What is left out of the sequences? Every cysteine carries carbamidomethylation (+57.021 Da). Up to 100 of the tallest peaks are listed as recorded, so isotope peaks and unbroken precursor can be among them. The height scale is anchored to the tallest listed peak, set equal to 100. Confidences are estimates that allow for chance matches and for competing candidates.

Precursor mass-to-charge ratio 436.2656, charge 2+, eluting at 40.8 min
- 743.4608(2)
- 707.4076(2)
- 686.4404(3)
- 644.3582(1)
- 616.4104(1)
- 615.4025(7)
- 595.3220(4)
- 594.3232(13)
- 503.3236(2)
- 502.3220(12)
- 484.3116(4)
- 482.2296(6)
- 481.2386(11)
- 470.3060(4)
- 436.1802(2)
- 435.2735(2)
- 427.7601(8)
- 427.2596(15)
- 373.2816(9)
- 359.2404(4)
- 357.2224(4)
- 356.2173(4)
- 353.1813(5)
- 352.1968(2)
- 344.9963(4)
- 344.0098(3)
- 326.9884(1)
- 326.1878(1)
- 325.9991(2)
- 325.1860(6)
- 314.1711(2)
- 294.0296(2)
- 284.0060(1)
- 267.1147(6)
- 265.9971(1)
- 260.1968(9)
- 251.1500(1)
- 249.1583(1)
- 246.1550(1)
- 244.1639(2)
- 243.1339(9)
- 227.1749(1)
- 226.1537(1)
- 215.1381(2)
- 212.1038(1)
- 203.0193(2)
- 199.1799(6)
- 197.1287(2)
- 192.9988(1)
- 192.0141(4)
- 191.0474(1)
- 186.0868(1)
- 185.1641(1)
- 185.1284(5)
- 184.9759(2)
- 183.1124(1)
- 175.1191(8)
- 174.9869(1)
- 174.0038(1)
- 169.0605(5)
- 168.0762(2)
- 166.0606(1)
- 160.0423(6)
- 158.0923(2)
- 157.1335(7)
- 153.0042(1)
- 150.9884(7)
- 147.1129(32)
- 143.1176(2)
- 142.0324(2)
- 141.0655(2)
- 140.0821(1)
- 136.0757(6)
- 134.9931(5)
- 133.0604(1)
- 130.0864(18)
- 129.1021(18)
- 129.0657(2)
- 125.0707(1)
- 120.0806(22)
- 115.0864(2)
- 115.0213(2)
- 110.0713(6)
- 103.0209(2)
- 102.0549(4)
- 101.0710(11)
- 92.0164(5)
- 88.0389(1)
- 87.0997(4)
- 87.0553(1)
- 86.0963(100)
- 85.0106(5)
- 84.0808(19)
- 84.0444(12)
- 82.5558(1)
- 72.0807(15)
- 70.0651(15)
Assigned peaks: y1 +K = 147.1129 | y2 +I = 260.1968 | y3 +L = 373.2816 | y4 +E = 502.3220 | y5 +L = 615.4025 | y6 +A = 686.4404 | y7 +G = 743.4608 | b2 +QG = 186.0868 | y1-H2O = 129.1021 | y1-NH3 = 130.0864 | y4-H2O = 484.3116 | b2-H2O = 168.0762 | b2-NH3 = 169.0605 | b4-H2O = 352.1968 | b4-NH3 = 353.1813 | b5-H2O = 481.2386 | b5-NH3 = 482.2296 | b6-H2O = 594.3232 | b7-H2O = 707.4076 | a1 = 101.0710 | a2 = 158.0923 | precursor-H2O²⁺ = 427.2596 | int. GA = 129.0657 | int. AL-CO = 157.1335 | int. AL = 185.1284 | int. LI-CO = 199.1799 | int. LE-CO = 215.1381 | int. LI = 227.1749 | int. LE = 243.1339 | int. ALE = 314.1711 | int. LEL = 356.2173 | immonium E-H2O = 84.0444 | immonium K-NH3 = 84.0808 | immonium L/I = 86.0963 | immonium E = 102.0549 | immonium L/I isotope = 87.0997 | precursor-H2O²⁺ isotope = 427.7601 | y4 isotope = 503.3236 | b6-H2O isotope = 595.3220 | y5 isotope = 616.4104
Candidate sequences: {"QGALELIK": "99%"}
Cleavages seen: 7 of 7

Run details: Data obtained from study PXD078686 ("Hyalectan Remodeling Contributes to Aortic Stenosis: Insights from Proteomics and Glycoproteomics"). This one is from Homo sapiens. Sample conditions: material: aortic valve leaflet; extract: 4 M guanidine hydrochloride extract (core matrisome), deglycosylated. Proteins were proteolysed with trypsin. Which instrument and fragmentation? Q Exactive HF and HCD.